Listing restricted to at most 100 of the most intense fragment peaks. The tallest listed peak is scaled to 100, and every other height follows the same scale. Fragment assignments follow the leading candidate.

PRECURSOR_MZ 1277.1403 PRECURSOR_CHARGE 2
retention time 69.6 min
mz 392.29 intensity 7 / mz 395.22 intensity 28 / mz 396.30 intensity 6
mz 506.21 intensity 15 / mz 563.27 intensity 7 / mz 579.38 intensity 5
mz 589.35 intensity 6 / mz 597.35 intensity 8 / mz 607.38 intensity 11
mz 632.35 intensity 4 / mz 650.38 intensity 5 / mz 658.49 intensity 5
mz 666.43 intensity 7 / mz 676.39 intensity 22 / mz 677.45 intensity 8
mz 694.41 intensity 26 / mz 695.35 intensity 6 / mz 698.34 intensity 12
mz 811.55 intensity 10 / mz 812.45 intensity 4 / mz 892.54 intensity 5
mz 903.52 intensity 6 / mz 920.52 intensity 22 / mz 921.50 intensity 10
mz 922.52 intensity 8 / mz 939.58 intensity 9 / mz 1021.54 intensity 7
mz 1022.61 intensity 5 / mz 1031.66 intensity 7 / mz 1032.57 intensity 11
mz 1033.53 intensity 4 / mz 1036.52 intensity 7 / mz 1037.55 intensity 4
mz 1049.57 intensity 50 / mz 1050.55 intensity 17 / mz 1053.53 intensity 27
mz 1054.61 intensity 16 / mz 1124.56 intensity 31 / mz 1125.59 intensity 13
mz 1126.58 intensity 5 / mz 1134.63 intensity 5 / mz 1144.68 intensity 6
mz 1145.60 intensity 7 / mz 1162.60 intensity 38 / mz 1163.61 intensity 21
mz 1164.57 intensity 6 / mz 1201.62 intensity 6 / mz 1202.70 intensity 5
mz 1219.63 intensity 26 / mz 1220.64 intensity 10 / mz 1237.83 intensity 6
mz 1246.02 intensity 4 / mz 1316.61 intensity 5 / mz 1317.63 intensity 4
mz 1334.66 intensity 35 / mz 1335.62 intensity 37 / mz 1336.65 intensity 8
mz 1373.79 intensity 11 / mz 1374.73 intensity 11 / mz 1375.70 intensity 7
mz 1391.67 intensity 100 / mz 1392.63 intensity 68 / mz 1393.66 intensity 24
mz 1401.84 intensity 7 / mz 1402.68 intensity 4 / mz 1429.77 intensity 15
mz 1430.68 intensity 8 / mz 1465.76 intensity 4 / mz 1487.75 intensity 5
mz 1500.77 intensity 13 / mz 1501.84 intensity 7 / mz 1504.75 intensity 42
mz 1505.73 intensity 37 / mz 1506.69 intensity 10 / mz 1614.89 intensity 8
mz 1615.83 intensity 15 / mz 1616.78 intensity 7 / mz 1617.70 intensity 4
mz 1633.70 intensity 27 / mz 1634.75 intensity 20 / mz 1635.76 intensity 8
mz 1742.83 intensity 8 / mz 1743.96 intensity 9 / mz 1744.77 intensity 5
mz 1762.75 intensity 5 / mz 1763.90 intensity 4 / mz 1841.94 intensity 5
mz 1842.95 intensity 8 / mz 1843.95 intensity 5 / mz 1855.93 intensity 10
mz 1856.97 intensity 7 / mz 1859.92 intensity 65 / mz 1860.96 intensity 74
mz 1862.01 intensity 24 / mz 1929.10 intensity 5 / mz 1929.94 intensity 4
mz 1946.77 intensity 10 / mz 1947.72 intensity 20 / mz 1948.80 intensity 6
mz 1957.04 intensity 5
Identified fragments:
395.22: y3
597.35: y5
698.34: y6
811.55: y7
939.58: y8
1053.53: y9
1124.56: y10
1334.66: y12
1391.67: y13
1504.75: y14
1633.70: y15
1859.92: y17
392.29: b1
506.21: b2
607.38: b3
694.41: b4
920.52: b6
1049.57: b7
1162.60: b8
1219.63: b9
1429.77: b11
1500.77: b12
1614.89: b13
1742.83: b14
1855.93: b15
1957.04: b16
1036.52: y9-NH3
1373.79: y13-H2O
1487.75: y14-NH3
1615.83: y15-H2O
1841.94: y17-H2O
1842.95: y17-NH3
589.35: b3-H2O
676.39: b4-H2O
903.52: b6-NH3
1032.57: b7-NH3
1144.68: b8-H2O
1145.60: b8-NH3
1201.62: b9-H2O
579.38: a3
666.43: a4
892.54: a6
1021.54: a7
1134.63: a8
1401.84: a11
396.30: y3 iso1
695.35: b4 iso1
812.45: y7 iso1
1033.53: b7-NH3 iso1
1037.55: y9-NH3 iso1
1050.55: b7 iso1
1054.61: y9 iso1
1125.59: y10 iso1
1163.61: b8 iso1
1392.63: y13 iso1
1430.68: b11 iso1
1501.84: b12 iso1
1505.73: y14 iso1
1634.75: y15 iso1
1743.96: b14 iso1
1843.95: y17-NH3 iso1
1856.97: b15 iso1
1860.96: y17 iso1
Rank 1: [+304.2054]-SNTSPEELGPLANQLTSDYGR - 99%
Elemental formula: C101[13C]7H173N30[15N]O40
Share of listed intensity explained: 78%
Bond coverage: 15 of 20

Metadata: In terms of species, the sample is from Rattus rattus. Sample details: material: INS-1E insulinoma cells; strain: INS-1E. The protein sample was treated with trypsin for digestion. MS/MS on LTQ Orbitrap Velos, fragmentation by CID. Fragments were measured at unit resolution, so match them within 0.5 m/z.